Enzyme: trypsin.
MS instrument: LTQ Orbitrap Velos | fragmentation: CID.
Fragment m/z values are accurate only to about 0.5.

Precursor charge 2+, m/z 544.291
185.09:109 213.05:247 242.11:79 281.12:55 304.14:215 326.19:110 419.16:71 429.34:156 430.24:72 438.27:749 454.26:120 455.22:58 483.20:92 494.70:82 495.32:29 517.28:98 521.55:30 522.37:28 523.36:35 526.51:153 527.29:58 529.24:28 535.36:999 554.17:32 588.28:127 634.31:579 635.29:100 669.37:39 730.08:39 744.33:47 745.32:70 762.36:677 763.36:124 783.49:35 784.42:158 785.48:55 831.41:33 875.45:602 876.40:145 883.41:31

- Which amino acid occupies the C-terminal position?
  Arginine, R.

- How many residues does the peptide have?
  Length: 9 residues.

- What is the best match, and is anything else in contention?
  VLIQSQDER - almost certain

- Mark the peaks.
  304.14 is y2, 419.16 is y3, 634.31 is y5, 762.36 is y6, 875.45 is y7, 438.27 is y7++, 494.70 is y8++, 213.05 is b2, 326.19 is b3, 454.26 is b4, 669.37 is b6, 784.42 is b7, 529.24 is y4-H2O, 744.33 is y6-H2O, 745.32 is y6-NH3, 429.34 is y7-H2O++, 523.36 is b5-H2O, 185.09 is a2, 535.36 is p-H2O++, 635.29 is y5 M+1, 763.36 is y6 M+1, 785.48 is b7 M+1, 876.40 is y7 M+1

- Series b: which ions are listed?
  b2, b3, b4, b6 and b7.

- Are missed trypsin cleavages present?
  None present.